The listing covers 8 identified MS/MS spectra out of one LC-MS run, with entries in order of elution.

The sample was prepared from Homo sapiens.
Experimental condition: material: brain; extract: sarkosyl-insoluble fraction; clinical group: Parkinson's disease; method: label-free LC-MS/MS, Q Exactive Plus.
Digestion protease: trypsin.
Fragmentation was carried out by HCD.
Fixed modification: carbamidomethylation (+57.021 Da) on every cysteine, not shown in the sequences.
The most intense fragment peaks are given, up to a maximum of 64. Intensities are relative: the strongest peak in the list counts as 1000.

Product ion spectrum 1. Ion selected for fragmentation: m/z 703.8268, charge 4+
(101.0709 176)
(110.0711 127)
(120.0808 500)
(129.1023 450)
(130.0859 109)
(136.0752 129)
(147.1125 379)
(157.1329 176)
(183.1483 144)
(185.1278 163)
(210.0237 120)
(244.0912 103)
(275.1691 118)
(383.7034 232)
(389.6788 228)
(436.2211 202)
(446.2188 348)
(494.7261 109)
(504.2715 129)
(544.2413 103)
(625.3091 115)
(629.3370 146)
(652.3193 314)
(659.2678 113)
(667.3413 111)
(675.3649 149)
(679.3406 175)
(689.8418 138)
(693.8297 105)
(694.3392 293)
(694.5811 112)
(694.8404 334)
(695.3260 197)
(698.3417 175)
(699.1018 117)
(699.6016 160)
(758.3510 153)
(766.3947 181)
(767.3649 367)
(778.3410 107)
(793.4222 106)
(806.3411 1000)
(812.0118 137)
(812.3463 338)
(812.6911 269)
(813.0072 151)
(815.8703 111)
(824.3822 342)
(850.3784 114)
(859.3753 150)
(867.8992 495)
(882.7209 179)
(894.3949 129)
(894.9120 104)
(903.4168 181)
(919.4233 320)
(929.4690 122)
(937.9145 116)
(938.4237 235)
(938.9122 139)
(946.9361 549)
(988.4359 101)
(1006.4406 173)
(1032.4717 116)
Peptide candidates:
1) FDSRDNALSASNETSSAEHLKDGTMK isolated at M+1 | probable, 90%
Calculated monoisotopic mass: 2810.2777 Da
Cleavages seen: 10 of 25
Peak labels: 110.0711 (imm(H)), 120.0808 (imm(F)), 129.1023 (y1-H2O), 130.0859 (y1-NH3), 147.1125 (y1), 157.1329 (int AL-CO), 185.1278 (int AL), 244.0912 (int NE), 436.2211 (y4), 494.7261 (b9-H2O^2+), 652.3193 (y12^2+), 679.3406 (y6), 693.8297 (y13-H2O^2+), 758.3510 (y14-H2O^2+), 767.3649 (y14^2+), 778.3410 (a7), 806.3411 (b7), 815.8703 (y15-NH3^2+), 824.3822 (y15^2+), 867.8992 (y16^2+), 894.9120 (y17-NH3^2+), 903.4168 (y17^2+), 919.4233 (b8), 938.4237 (y18-NH3^2+), 946.9361 (y18^2+), 988.4359 (b9-H2O)

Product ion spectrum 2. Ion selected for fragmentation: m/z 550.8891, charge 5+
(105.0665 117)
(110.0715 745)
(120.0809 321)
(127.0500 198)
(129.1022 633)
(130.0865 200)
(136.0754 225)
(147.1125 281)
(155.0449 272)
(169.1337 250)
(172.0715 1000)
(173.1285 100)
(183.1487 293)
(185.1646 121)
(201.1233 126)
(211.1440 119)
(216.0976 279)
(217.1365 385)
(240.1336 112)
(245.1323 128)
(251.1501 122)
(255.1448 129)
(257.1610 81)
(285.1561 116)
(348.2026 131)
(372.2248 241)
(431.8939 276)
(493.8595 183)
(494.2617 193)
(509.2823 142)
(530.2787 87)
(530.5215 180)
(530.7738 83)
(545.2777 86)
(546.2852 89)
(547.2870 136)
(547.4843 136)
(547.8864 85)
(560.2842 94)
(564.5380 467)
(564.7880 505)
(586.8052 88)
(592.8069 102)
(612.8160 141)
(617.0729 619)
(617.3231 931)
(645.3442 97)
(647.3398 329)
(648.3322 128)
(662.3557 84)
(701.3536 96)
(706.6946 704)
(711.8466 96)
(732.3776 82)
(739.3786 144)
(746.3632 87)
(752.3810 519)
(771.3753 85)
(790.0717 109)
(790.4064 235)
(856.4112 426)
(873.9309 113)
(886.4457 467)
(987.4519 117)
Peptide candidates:
1) GNLPLHPVRVEDEPRAFSPEHGPAK isolated at M+1 | probable, 90%
Calculated monoisotopic mass: 2748.4096 Da
Cleavages seen: 9 of 24
Peak labels: 110.0715 (imm(H)), 120.0809 (imm(F)), 129.1022 (y1-H2O), 130.0865 (y1-NH3), 147.1125 (y1), 155.0449 (b2-NH3), 172.0715 (b2), 201.1233 (y2-NH3), 255.1448 (y5^2+), 257.1610 (a3), 285.1561 (b3), 348.2026 (int PLH), 372.2248 (y4), 431.8939 (y12^3+), 493.8595 (y22^5+), 509.2823 (y5), 547.2870 (parent-NH3^5+), 547.4843 (parent-NH3^5+ isotope), 647.3398 (y12^2+), 706.6946 (y19^3+), 752.3810 (y20^3+), 790.0717 (y21^3+), 790.4064 (y21^3+ isotope)

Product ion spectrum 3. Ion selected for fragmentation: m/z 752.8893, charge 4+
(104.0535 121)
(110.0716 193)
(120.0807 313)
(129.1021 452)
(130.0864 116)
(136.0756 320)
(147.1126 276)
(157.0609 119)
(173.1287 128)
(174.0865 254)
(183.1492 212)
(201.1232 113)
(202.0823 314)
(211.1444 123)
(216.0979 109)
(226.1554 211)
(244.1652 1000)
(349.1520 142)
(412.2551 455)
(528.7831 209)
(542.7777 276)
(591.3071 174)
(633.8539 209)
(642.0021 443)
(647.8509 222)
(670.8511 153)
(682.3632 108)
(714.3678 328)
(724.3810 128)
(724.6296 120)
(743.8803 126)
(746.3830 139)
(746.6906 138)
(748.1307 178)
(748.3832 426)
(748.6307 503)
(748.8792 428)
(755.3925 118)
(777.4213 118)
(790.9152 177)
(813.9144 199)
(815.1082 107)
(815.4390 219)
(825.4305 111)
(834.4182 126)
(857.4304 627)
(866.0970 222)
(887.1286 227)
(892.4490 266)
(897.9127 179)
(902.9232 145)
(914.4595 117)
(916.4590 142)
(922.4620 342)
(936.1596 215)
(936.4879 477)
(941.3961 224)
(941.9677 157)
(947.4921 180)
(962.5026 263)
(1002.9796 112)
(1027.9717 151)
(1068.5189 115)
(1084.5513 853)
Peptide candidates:
1) NSFSEIRIHPLSQASGGSSNIRQEPAPK isolated at M+1 | secure, 99%
Calculated monoisotopic mass: 3006.5271 Da
Cleavages seen: 16 of 27
Peak labels: 110.0716 (imm(H)), 120.0807 (imm(F)), 129.1021 (y1-H2O), 130.0864 (y1-NH3), 147.1126 (y1), 173.1287 (int LS-CO), 174.0865 (a2), 183.1492 (int PL-CO), 201.1232 (int LS), 202.0823 (b2), 211.1444 (int PL), 216.0979 (int SQ), 226.1554 (y2-H2O), 244.1652 (y2), 349.1520 (b3), 412.2551 (y4), 542.7777 (b9^2+), 591.3071 (b10^2+), 642.0021 (y19^3+), 647.8509 (b11^2+), 670.8511 (y13^2+), 682.3632 (b12-H2O^2+), 714.3678 (y14^2+), 746.3830 (b13-H2O^2+), 748.1307 (parent-H2O^4+), 748.3832 (parent-NH3^4+), 748.6307 (parent-NH3^4+ isotope), 748.8792 (parent-NH3^4+ 2nd isotope), 755.3925 (b13^2+), 777.4213 (y22^3+), 790.9152 (b14^2+), 813.9144 (y16^2+), 815.1082 (y23^3+), 815.4390 (y23^3+ isotope), 825.4305 (b15-H2O^2+), 834.4182 (b7), 857.4304 (y17^2+), 866.0970 (b24^3+), 887.1286 (y25^3+), 936.1596 (y26^3+), 936.4879 (y26^3+ isotope), 947.4921 (b8), 962.5026 (y19^2+), 1084.5513 (b9)

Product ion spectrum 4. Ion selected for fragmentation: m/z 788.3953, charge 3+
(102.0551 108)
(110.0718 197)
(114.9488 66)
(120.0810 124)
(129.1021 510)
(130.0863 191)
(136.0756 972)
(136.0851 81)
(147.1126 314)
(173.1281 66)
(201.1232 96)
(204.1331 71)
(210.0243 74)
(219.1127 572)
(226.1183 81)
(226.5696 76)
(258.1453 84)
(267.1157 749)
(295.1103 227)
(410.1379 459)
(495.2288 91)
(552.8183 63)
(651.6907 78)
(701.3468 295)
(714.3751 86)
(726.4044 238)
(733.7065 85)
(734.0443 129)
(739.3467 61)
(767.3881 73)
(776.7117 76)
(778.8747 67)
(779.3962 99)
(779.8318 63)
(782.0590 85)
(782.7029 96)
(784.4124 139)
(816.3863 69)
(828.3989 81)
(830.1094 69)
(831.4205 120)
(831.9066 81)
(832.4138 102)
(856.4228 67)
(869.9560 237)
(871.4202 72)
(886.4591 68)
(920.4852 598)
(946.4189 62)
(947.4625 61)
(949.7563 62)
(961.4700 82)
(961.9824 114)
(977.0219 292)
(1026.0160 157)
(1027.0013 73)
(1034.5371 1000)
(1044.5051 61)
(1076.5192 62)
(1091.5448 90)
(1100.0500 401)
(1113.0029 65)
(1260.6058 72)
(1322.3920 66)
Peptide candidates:
1) YMDITGTEPRIIRDPEAQEK isolated at M+1 | probable, 90%
Calculated monoisotopic mass: 2361.1635 Da
Cleavages seen: 8 of 19
Peak labels: 102.0551 (imm(E)), 129.1021 (y1-H2O), 130.0863 (y1-NH3), 136.0756 (imm(Y)), 147.1126 (y1), 258.1453 (y2-H2O), 267.1157 (a2), 295.1103 (b2), 410.1379 (b3), 701.3468 (y6), 726.4044 (y12^2+), 733.7065 (y19^3+), 734.0443 (y19^3+ isotope), 782.0590 (parent-H2O^3+), 831.4205 (b14^2+), 869.9560 (y15^2+), 920.4852 (y16^2+), 977.0219 (y17^2+), 1026.0160 (y18-NH3^2+), 1034.5371 (y18^2+), 1091.5448 (y19-NH3^2+), 1100.0500 (y19^2+), 1260.6058 (b11-NH3)

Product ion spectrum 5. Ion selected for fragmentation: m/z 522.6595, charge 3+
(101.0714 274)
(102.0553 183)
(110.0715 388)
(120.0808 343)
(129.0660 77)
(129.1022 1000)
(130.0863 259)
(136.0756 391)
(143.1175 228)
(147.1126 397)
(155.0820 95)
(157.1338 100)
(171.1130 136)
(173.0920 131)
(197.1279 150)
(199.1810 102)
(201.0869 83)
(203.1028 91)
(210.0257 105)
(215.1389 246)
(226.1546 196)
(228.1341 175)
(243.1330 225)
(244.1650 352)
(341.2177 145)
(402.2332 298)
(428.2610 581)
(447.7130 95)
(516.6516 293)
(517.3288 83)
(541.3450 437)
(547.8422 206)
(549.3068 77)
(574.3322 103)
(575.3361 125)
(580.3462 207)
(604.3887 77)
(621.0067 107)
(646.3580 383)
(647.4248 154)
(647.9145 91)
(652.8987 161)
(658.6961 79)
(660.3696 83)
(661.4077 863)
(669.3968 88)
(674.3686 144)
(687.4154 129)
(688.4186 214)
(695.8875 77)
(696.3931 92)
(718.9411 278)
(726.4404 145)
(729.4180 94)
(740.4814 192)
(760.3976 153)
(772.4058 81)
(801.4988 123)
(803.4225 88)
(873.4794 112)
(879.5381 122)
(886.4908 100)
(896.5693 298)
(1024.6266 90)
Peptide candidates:
1) RGTLIQGVLRINPK isolated at M+1 | secure, 99%
Calculated monoisotopic mass: 1563.9573 Da
Cleavages seen: 8 of 13
Peak labels: 101.0714 (imm(Q)), 129.1022 (y1-H2O), 130.0863 (y1-NH3), 147.1126 (y1), 226.1546 (y2-H2O), 244.1650 (y2), 428.2610 (b4), 516.6516 (parent-NH3^3+), 541.3450 (b5), 547.8422 (b10^2+), 604.3887 (b11^2+), 652.8987 (b12-NH3^2+), 661.4077 (b12^2+), 669.3968 (b6), 740.4814 (y6), 879.5381 (y8-NH3), 896.5693 (y8), 1024.6266 (y9)

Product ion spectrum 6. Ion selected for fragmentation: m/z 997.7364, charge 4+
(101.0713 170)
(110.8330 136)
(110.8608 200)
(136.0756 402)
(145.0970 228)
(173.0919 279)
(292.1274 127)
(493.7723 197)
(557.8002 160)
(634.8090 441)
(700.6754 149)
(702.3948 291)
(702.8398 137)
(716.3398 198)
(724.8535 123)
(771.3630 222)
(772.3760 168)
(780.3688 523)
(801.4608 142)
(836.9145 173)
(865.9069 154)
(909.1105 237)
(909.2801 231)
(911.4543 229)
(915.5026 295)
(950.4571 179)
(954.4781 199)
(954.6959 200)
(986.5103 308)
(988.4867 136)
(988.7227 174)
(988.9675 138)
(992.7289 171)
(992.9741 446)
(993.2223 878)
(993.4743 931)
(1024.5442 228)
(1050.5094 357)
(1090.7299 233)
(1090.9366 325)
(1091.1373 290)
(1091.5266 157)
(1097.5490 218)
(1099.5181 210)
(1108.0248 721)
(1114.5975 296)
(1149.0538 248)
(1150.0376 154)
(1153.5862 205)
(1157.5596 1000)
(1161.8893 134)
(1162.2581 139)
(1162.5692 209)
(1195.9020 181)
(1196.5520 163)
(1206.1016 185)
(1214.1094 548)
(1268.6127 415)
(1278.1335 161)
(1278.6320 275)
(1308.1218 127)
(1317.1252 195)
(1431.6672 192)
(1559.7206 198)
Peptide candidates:
1) TATQTGHTLLEDYQIVDNSQRENQEGAANVNVRGEK isolated at M+2 | secure, 99%
Calculated monoisotopic mass: 3984.9162 Da
Cleavages seen: 17 of 35
Peak labels: 101.0713 (imm(Q)), 136.0756 (imm(Y)), 145.0970 (a2), 173.0919 (b2), 292.1274 (int YQ), 493.7723 (y9^2+), 557.8002 (y11^2+), 634.8090 (b12^2+), 700.6754 (y19^3+), 702.3948 (y6), 716.3398 (b13^2+), 771.3630 (b14-H2O^2+), 780.3688 (b14^2+), 801.4608 (y7), 836.9145 (b15^2+), 911.4543 (b9), 915.5026 (y8), 992.7289 (parent-H2O^4+), 992.9741 (parent-NH3^4+), 993.2223 (parent-NH3^4+ isotope), 993.4743 (parent-NH3^4+ 2nd isotope), 1024.5442 (b10), 1050.5094 (y19^2+), 1099.5181 (b20-H2O^2+), 1108.0248 (y20^2+), 1114.5975 (y11), 1149.0538 (y21-NH3^2+), 1153.5862 (b11), 1157.5596 (y21^2+), 1161.8893 (y31^3+), 1214.1094 (y22^2+), 1268.6127 (b12), 1278.1335 (y23^2+), 1278.6320 (y23^2+ isotope), 1308.1218 (b23^2+), 1431.6672 (b13), 1559.7206 (b14)

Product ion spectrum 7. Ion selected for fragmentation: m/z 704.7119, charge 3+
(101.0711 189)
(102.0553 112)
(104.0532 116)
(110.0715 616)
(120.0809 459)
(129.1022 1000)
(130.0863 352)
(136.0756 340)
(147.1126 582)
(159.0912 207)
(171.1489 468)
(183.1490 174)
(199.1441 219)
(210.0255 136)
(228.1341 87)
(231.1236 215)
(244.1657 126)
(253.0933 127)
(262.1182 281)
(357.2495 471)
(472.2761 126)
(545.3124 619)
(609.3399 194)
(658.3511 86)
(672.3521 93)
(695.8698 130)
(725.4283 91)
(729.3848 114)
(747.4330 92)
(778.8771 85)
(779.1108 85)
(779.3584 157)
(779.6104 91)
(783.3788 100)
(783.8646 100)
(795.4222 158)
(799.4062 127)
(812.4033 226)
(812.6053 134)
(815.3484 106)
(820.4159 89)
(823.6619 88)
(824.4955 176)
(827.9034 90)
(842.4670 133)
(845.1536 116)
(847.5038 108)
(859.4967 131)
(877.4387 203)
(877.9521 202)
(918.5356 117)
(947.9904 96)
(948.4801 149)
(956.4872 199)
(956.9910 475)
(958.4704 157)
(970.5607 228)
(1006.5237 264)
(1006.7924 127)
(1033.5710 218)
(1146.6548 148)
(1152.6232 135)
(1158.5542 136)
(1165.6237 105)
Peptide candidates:
1) VVQERLVQAEYWHDPIK isolated at M+2 | secure, 99%
Calculated monoisotopic mass: 2109.1007 Da
Cleavages seen: 10 of 16
Peak labels: 101.0711 (imm(Q)), 102.0553 (imm(E)), 110.0715 (imm(H)), 129.1022 (y1-H2O), 130.0863 (y1-NH3), 136.0756 (imm(Y)), 147.1126 (y1), 159.0912 (imm(W)), 171.1489 (a2), 199.1441 (b2), 357.2495 (y3), 472.2761 (y4), 609.3399 (y5), 658.3511 (b11^2+), 725.4283 (b6), 795.4222 (y6), 824.4955 (b7), 877.4387 (b14^2+), 956.4872 (y15^2+), 956.9910 (y15^2+ isotope), 958.4704 (y7), 1152.6232 (b10), 1158.5542 (y9)

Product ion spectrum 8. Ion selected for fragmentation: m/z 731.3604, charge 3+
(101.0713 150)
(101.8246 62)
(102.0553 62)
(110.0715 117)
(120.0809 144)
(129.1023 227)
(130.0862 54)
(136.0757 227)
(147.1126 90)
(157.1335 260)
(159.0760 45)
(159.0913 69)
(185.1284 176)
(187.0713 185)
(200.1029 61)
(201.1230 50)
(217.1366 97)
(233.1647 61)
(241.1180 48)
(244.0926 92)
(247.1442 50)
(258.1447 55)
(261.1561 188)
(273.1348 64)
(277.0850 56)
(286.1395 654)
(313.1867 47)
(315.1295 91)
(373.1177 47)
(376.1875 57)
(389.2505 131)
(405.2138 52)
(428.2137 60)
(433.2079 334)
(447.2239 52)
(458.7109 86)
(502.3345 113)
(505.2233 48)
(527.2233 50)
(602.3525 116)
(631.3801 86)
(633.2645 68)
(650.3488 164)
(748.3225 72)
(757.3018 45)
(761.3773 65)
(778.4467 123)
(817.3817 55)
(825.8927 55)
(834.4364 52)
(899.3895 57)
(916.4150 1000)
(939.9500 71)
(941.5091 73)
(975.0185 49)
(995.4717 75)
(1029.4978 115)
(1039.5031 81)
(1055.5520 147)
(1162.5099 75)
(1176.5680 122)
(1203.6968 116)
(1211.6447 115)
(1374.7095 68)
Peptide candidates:
1) IAQDLEM(ox)YGVNYFEIKNK isolated at M+1 | secure, 99%
Calculated monoisotopic mass: 2190.0667 Da
Cleavages seen: 16 of 17
Peak labels: 101.0713 (imm(Q)), 102.0553 (imm(E)), 120.0809 (imm(F)), 129.1023 (y1-H2O), 130.0862 (y1-NH3), 136.0757 (imm(Y)), 147.1126 (y1), 157.1335 (a2), 185.1284 (b2), 261.1561 (y2), 313.1867 (b3), 315.1295 (int AQD), 389.2505 (y3), 428.2137 (b4), 502.3345 (y4), 631.3801 (y5), 761.3773 (y12^2+), 778.4467 (y6), 817.3817 (b7), 825.8927 (y13^2+), 939.9500 (y15^2+), 941.5091 (y7), 995.4717 (y16-NH3^2+), 1039.5031 (y17^2+), 1055.5520 (y8), 1211.6447 (y10), 1374.7095 (y11)